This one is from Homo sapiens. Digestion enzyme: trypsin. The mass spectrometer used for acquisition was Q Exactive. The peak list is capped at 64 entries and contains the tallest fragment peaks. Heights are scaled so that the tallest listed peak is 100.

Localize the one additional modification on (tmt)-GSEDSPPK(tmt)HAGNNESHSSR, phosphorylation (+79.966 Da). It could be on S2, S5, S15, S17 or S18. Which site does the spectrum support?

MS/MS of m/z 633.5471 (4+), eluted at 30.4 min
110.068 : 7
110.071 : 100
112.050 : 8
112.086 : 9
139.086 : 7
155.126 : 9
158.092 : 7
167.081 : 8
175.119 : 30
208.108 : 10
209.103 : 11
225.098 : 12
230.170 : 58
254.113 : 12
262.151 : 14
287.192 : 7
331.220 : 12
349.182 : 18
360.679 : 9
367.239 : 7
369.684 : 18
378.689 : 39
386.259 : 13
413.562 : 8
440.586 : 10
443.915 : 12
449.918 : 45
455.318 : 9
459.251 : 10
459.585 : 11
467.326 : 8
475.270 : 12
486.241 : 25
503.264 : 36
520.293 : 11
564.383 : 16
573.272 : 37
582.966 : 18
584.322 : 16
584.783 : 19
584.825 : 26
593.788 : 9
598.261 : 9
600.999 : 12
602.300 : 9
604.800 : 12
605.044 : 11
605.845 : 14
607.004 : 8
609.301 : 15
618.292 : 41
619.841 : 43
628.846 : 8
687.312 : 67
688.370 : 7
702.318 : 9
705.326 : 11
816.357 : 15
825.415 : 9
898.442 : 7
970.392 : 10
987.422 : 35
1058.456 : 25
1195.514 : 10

The site is S5: (tmt)-GSEDS(ph)PPK(tmt)HAGNNESHSSR. It is S5, and not S2, that fits b3 at 503.264 and b4 at 618.292. S5 accounts for y5 at 573.272, y9 at 987.422 and y10 at 1058.456, which S15 cannot do. It is S5, and not S17, that fits y5 at 573.272, y9 at 987.422 and y10 at 1058.456.

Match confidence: very strong
Annotation:
m/z 110.071: immonium H
m/z 112.086: immonium R-NH3
m/z 158.092: y1-NH3
m/z 175.119: y1
m/z 209.103: int. HA
m/z 225.098: int. SH
m/z 230.170: intact tag
m/z 262.151: y2
m/z 287.192: b1
m/z 349.182: y3
m/z 455.318: int. PK(tmt)
m/z 475.270: a3
m/z 486.241: y4
m/z 503.264: b3
m/z 573.272: y5
m/z 582.966: y14+++
m/z 598.261: y11++
m/z 618.292: b4
m/z 619.841: b8-H3PO4++
m/z 687.312: b5-H3PO4
m/z 688.370: b9-H3PO4++
m/z 702.318: y6
m/z 816.357: y7
m/z 825.415: y13++
m/z 970.392: y9-NH3
m/z 987.422: y9
m/z 1058.456: y10
m/z 1195.514: y11